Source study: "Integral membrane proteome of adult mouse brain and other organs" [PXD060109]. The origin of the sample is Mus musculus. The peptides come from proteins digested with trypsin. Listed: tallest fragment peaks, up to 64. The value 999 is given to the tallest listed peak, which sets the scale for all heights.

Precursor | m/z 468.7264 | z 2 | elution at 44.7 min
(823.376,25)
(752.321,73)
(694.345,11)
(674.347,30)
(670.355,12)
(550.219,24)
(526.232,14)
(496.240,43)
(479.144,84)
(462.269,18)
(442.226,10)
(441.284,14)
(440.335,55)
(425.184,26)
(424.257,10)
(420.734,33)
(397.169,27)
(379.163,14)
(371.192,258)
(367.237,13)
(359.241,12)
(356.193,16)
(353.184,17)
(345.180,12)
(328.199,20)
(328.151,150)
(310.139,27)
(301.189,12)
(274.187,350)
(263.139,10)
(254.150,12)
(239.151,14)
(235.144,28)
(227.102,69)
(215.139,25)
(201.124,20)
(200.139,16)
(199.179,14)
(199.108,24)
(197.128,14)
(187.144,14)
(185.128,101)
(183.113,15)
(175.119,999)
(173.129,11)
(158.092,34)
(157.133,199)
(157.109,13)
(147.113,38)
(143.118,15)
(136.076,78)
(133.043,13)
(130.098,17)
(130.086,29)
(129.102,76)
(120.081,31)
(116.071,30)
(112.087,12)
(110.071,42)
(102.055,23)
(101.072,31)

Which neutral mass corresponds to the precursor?
935.438 Da, from (m/z − 1.00728) × 2.

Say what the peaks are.
175.119	y1
274.187	y2
157.133	a2
328.151	internal PET
185.128	b2
479.144	internal PETC[Trioxidation]
752.321	y6
227.102	internal PE
158.092	y1-NH3
310.139	internal PET-H2O
425.184	y3
823.376	y7
199.108	internal PE-CO
102.055	immonium E
526.232	y4
157.109	y1-H2O
112.087	immonium R-NH3

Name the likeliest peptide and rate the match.
1. LAPETC[Trioxidation]VR [highly likely]

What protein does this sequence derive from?
Peroxisomal bifunctional enzyme (Ehhadh, Q9DBM2), residues 226 to 233.